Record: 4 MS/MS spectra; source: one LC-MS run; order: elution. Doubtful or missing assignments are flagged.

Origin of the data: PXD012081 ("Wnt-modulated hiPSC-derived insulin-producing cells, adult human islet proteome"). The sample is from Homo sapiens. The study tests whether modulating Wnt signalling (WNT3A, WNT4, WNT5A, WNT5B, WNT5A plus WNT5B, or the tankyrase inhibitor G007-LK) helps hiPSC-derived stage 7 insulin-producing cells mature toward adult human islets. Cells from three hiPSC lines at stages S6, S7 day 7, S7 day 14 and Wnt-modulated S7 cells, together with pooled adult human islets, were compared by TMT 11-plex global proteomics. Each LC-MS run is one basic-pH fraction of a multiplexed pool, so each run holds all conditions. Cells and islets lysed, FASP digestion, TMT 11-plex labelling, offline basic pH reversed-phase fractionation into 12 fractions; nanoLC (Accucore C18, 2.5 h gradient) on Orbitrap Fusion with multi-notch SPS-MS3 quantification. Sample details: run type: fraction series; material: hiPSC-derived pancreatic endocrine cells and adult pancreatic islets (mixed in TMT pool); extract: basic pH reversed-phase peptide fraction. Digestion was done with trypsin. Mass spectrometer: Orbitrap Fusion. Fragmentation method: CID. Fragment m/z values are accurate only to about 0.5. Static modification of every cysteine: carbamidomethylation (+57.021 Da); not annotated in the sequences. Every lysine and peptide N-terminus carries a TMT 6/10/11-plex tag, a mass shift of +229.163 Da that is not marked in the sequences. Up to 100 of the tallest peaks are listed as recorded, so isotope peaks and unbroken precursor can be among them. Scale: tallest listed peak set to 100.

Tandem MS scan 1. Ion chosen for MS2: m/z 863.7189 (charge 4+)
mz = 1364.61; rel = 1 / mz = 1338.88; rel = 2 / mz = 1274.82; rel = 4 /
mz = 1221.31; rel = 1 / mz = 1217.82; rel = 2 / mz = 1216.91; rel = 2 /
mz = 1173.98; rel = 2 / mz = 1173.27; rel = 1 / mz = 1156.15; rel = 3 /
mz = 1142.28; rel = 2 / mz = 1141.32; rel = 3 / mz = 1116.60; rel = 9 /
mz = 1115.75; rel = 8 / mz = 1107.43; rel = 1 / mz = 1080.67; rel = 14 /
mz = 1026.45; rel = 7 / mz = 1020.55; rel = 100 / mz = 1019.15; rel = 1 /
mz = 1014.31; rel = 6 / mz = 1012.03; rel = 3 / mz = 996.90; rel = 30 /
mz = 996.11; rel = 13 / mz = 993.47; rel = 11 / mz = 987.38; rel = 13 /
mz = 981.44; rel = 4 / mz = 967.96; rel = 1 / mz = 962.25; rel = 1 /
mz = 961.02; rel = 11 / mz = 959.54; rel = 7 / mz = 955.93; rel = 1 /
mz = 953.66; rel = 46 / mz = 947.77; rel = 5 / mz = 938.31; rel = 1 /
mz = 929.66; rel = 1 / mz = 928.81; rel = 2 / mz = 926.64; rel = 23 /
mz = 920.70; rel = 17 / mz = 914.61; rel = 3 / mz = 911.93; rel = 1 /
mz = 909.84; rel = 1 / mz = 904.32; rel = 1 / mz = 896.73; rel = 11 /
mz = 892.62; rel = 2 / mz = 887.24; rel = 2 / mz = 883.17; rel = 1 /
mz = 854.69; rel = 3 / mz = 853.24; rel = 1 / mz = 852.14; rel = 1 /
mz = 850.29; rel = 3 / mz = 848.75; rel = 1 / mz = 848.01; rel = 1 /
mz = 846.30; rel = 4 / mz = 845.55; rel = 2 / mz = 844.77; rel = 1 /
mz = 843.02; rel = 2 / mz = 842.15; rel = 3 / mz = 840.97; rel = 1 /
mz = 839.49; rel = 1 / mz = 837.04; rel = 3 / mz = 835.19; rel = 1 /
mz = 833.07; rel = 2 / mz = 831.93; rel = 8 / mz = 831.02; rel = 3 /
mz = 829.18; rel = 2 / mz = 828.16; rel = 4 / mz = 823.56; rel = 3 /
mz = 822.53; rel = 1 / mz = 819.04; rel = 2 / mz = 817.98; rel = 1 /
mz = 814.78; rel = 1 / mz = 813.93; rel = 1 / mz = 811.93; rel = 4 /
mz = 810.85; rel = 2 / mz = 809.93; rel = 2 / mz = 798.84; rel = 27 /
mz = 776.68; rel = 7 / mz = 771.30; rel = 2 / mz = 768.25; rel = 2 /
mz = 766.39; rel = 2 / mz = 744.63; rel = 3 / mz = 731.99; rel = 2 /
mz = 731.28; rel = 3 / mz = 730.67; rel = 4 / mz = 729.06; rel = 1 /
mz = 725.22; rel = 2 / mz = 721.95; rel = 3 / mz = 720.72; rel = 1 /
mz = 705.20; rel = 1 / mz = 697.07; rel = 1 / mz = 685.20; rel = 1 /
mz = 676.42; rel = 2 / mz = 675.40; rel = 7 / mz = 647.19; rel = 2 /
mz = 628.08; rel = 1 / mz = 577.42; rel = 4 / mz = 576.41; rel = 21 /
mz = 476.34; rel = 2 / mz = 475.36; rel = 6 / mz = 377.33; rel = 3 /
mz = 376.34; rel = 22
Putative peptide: AQGPAASAEEPKPVEAPAAN(+0.98)SDQTVTVK
Estimated probability: 75%
Lower-ranked matches: AQGPAASAEEPKPVEAPAANSDQ(+0.98)TVTVK (15%)
Neutral mass: 3450.846 Da
Assignments (best match): y(1) 376.34 | y(1) isotope 377.33 | y(2) 475.36 | y(2) isotope 476.34 | y(3) 576.41 | y(3) isotope 577.42 | y(4) 675.40 | y(4) isotope 676.42 | y(13)++ 766.39 | b(12)++ 798.84 | y(14)++ 831.02 | b(14)++ 896.73 | b(15)++ 961.02 | b(16)++ 996.90 | b(18)++ 1080.67 | b(19)++ 1116.60 | y(18)++ 1156.15

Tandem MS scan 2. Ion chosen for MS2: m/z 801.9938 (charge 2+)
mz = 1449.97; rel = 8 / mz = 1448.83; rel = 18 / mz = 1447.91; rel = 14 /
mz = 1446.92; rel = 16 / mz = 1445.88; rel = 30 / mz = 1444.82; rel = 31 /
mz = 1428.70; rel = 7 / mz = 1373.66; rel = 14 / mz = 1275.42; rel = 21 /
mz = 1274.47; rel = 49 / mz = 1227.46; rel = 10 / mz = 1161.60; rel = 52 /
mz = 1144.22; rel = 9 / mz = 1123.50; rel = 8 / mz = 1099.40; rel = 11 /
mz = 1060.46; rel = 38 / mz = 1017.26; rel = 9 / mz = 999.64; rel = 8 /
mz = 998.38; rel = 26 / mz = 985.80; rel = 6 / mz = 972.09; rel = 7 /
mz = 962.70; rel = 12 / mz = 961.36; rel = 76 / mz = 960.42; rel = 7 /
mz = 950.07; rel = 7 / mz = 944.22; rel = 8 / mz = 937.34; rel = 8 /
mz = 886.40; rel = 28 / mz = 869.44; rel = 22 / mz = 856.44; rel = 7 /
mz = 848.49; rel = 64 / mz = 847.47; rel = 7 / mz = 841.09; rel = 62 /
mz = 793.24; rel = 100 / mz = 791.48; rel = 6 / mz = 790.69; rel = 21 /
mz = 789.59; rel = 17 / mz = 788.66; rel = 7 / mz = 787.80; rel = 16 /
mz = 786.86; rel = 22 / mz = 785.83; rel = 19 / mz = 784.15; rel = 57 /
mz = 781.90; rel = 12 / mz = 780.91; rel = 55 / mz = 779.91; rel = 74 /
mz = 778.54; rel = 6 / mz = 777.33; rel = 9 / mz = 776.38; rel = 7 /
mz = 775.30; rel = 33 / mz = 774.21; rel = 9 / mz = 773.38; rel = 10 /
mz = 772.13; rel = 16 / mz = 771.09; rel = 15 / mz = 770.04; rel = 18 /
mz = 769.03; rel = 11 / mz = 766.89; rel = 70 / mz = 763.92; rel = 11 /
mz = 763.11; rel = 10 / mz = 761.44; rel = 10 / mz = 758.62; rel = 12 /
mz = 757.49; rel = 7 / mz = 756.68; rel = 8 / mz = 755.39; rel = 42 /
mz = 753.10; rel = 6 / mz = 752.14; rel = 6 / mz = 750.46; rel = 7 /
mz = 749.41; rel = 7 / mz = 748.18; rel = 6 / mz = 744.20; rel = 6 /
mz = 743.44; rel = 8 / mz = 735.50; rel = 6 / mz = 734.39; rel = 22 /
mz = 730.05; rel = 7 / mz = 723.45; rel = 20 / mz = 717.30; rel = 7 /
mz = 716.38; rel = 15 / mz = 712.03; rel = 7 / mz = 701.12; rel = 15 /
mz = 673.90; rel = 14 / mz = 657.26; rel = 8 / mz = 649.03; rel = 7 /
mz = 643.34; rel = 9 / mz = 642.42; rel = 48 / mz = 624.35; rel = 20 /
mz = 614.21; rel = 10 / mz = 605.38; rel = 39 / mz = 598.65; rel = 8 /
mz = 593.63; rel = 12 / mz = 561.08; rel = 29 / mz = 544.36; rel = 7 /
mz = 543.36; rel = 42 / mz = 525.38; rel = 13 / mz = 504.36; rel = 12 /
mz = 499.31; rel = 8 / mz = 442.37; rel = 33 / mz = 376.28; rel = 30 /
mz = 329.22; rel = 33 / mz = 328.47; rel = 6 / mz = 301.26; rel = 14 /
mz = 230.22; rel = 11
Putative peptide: VLTVINQ(+0.98)TQK
Estimated probability: 99%
Mods: deamidation on Q7
Precursor error: -1.7 ppm
Intensity explained: 37%
Neutral mass: 1601.973 Da
Order not fixed by the main ion series: none
Assignments: a(1) 301.26 | b(1) 329.22 | y(1) 376.28 | b(2) 442.37 | y(2) 504.36 | b(3)-H2O 525.38 | b(3) 543.36 | b(3) isotope 544.36 | y(3) 605.38 | b(4)-H2O 624.35 | b(4) 642.42 | b(4) isotope 643.34 | y(4)-H2O 716.38 | y(4) 734.39 | y(4) isotope 735.50 | b(5) 755.39 | precursor-H2O++ 793.24 | y(5) 848.49 | b(6) 869.44 | y(6) 961.36 | y(7) 1060.46 | y(8) 1161.60

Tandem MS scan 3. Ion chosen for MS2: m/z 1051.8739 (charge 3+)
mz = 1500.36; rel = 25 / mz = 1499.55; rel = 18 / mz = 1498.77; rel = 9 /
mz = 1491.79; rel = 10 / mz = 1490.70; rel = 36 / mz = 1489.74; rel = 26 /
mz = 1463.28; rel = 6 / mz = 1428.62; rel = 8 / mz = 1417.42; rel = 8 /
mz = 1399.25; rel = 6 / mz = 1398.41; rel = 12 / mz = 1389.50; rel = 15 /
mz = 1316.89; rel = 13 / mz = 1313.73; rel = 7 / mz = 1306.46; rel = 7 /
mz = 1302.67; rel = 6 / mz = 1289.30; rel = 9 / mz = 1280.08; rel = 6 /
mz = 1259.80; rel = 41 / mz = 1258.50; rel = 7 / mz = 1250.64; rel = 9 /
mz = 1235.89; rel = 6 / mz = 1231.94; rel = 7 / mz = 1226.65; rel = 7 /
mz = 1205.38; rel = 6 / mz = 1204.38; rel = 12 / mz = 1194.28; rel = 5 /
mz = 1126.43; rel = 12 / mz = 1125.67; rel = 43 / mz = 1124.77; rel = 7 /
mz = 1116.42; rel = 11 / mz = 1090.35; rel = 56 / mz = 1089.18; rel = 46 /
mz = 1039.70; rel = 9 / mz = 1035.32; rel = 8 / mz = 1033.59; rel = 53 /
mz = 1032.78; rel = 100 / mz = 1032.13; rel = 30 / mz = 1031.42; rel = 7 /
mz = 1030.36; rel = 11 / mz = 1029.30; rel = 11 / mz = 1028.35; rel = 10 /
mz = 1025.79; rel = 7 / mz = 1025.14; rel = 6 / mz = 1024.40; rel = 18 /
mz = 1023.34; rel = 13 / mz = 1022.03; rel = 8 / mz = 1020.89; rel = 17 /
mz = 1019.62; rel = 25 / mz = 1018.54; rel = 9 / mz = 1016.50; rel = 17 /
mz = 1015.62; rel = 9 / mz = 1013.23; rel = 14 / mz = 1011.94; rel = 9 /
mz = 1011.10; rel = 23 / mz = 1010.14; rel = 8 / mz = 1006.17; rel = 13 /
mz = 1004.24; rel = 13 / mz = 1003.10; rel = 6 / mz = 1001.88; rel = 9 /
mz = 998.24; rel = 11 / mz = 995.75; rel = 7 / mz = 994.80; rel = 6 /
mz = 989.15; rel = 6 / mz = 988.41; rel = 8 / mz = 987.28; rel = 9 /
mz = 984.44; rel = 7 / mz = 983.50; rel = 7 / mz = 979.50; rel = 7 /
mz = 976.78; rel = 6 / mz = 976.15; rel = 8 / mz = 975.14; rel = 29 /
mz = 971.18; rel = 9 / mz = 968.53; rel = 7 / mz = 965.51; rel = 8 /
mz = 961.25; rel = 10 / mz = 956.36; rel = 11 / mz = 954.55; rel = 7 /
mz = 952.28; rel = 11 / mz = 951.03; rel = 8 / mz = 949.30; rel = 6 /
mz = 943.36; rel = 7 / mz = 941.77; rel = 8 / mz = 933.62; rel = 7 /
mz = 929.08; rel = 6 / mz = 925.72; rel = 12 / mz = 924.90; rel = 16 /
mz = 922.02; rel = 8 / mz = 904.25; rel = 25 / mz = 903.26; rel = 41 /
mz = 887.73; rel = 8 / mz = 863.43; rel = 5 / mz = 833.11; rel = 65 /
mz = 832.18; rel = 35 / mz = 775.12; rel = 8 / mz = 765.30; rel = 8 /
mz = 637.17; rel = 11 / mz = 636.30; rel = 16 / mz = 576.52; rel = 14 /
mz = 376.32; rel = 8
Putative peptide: QYDEALNKQDWVDGEPTEAEK via the M+1 peak
Estimated probability: 99%
Mods: only the fixed ones
Intensity explained: 31%
Neutral mass: 3152.600 Da (M+1 peak)
Order not fixed by the main ion series: A5-L6, N7-Q9, W11-V12, G14-E15, P16-E18, A19-E20
Assignments: y(1) 376.32 | b(3) 636.30 | b(4) 765.30 | b(9)++ 775.12 | b(10)++ 832.18 | y(6) 903.26 | y(6) isotope 904.25 | b(6) 949.30 | b(12)++ 975.14 | b(13)++ 1032.78 | y(8) 1089.18 | b(15)-H2O++ 1116.42 | b(15)++ 1125.67 | y(9) 1204.38 | y(9) isotope 1205.38 | b(18)++ 1289.30 | y(19)++ 1316.89 | y(20)++ 1398.41 | y(11) 1489.74

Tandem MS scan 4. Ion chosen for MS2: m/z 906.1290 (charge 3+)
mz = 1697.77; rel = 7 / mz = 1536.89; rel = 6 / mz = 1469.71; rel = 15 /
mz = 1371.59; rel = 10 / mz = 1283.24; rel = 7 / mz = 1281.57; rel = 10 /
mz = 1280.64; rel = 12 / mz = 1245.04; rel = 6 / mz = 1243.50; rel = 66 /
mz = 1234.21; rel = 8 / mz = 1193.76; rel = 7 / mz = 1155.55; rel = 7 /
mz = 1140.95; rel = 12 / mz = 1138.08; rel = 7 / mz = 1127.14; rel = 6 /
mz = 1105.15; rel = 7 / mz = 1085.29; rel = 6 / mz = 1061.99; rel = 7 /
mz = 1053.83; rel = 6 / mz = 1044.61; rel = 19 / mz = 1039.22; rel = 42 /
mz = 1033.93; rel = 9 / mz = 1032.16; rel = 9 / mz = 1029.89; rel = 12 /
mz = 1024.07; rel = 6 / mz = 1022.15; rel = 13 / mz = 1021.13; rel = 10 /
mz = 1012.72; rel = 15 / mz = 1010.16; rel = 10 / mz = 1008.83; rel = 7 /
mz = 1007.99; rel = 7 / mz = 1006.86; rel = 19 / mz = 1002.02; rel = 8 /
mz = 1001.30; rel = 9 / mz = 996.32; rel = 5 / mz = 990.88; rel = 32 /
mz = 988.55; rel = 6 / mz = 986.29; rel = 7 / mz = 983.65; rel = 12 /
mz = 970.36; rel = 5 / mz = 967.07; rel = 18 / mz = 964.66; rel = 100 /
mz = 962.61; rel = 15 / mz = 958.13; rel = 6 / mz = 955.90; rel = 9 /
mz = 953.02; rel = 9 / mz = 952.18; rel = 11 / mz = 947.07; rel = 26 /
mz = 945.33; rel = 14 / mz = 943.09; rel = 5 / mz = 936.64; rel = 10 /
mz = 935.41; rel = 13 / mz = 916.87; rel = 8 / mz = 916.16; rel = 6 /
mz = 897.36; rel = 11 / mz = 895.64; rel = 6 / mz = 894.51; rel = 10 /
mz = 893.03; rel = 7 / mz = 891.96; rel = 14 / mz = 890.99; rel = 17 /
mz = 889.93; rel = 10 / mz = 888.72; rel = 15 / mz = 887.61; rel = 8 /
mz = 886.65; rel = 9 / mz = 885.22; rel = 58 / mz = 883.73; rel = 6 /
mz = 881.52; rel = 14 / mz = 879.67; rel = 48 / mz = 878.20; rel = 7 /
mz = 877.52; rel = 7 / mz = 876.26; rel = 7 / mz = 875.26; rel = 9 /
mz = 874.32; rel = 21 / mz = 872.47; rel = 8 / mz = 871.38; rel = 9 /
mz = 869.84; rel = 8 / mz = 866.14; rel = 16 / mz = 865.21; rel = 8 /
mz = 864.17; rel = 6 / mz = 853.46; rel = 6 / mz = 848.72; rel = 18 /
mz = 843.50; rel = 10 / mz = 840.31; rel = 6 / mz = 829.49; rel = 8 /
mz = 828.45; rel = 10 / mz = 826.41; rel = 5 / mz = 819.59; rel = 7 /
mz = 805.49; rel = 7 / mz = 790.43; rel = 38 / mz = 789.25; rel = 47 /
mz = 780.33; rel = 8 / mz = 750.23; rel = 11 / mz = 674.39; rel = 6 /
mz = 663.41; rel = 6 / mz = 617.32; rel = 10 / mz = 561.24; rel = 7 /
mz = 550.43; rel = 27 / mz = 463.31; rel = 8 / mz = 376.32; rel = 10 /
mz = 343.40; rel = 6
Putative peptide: TTEIN(+0.98)FKVGEGFEEETVDGR
Estimated probability: 98%
Mods: deamidation on N5
Precursor error: +0.2 ppm
Intensity explained: 22%
Neutral mass: 2715.365 Da
Order not fixed by the main ion series: T2-I4, K7-E13, E15-D18, G19-R20
Assignments: b(4) 674.39 | b(5) 789.25 | y(7) 805.49 | y(14)++ 890.99 | y(15)++ 964.66 | b(14)++ 1021.13 | y(16)++ 1022.15 | b(16)-H2O++ 1127.14 | y(19)++ 1193.76 | b(18)-H2O++ 1234.21 | b(18)++ 1243.50